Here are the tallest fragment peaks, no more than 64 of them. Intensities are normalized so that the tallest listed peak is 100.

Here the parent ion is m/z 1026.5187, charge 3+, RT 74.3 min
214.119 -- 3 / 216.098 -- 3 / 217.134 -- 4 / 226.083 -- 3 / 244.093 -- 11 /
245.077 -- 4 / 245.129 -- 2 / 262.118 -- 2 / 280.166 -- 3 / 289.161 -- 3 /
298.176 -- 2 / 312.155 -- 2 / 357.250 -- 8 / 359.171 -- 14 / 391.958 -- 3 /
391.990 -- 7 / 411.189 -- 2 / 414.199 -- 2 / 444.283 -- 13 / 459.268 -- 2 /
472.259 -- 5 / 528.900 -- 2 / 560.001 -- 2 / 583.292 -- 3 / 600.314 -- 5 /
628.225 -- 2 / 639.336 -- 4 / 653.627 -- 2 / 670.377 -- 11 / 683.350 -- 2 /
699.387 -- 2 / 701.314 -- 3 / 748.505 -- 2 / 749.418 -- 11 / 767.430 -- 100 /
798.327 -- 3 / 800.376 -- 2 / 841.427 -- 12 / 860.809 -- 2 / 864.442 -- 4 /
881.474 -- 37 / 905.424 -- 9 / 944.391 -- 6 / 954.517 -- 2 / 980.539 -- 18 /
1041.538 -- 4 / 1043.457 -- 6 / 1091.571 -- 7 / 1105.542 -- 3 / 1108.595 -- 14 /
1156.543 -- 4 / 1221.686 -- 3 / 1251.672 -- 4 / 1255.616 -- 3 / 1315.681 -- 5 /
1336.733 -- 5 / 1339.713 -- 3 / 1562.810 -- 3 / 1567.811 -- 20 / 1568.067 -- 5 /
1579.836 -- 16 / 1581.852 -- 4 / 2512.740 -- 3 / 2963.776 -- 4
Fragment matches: 357.250 y3+ +PLK, 444.283 y4+ +S, 670.377 y6+ +PE, 767.430 y7+ +P, 881.474 y8+ +N, 980.539 y9+ +V, 1108.595 y10+ +Q, 1221.686 y11+ +L, 1579.836 y14+ +PFN, 244.093 b2+ +NE, 944.391 b10+, 1043.457 b11+ +V, 1156.543 b12+ +L, 1255.616 b13+ +V, 749.418 y7-H2O+, 864.442 y8-NH3+, 1091.571 y10-NH3+, 1562.810 y14-NH3+, 226.083 b2-H2O+, 628.225 b7-NH3+, 798.327 b9-NH3+, 216.098 a2+, 214.119 internal-VN, 217.134 internal-PF-CO, 245.129 internal-PF, 262.118 internal-FN, 280.166 internal-SPL-H2O, 298.176 internal-SPL, 359.171 internal-PFN, 411.189 internal-PPES, 472.259 internal-PFNL, 600.314 internal-PFNLQ, 699.387 internal-PFNLQV
Interpretation: NETGGGEGIEVLVNEPFNLQVNPPESPLK
Confidence in the match: high
Elemental formula: C135H213N35O47
Mass error: -0.3 ppm
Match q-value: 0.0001
Protein match: Phosphatidylinositol transfer protein (A0A3Q0KMP2)
Position in protein: 31-59
Taxon: Schistosoma mansoni
Measured neutral mass: 3076.534 Da
Residues the ladder does not order: N1-E2, T3-E10, N14-E15, P16-N18, P24-E25, P27-K29

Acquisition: The sample was taken from Schistosoma mansoni. Conditions of this sample: material: esophageal fragment; time: adult, 45 days after mouse infection. Digestion protease: trypsin.